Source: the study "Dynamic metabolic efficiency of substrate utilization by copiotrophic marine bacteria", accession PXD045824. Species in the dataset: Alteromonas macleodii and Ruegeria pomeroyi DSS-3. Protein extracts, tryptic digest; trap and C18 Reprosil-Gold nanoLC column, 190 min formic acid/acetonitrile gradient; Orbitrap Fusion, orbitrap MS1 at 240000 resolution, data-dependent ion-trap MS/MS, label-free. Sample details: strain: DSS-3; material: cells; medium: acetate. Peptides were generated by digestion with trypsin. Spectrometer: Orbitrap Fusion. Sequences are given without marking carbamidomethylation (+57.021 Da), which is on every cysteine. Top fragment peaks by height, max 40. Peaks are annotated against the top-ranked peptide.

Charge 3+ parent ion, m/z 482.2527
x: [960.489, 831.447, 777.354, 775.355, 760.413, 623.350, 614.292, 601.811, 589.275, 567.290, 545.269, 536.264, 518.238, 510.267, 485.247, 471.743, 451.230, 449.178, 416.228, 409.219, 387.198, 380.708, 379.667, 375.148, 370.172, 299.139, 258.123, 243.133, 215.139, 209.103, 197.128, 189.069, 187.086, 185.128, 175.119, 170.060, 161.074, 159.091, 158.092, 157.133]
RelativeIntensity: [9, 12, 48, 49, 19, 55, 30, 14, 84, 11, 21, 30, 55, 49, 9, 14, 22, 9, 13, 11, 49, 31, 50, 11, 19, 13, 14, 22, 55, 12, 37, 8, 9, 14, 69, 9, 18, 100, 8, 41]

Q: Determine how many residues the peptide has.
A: Length: 12 residues.

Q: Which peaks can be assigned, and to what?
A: y1 +R 175.119; y3 +AY 409.219; y4 +T 510.267; y5 +L 623.350; y6 +H 760.413; y6^2 380.708; y7 +A 831.447; y7^2 416.228; y8 +E 960.489; y9^2 +E 545.269; y10^2 +L 601.811; b2 +EL 243.133; y1-NH3 158.092; y8-H2O^2 471.743; y9-H2O^2 536.264; a2 215.139; int. AH 209.103; int. EAHL 451.230

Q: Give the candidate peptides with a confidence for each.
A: ELLEEAHLTAYR, firm
Probable second peptide in the scan: GMWAMPDR, charge 2, m/z 482.21; its peaks: b2 189.069; b3 375.148; y3 387.198; y4 518.238; y5 589.275; y6 775.355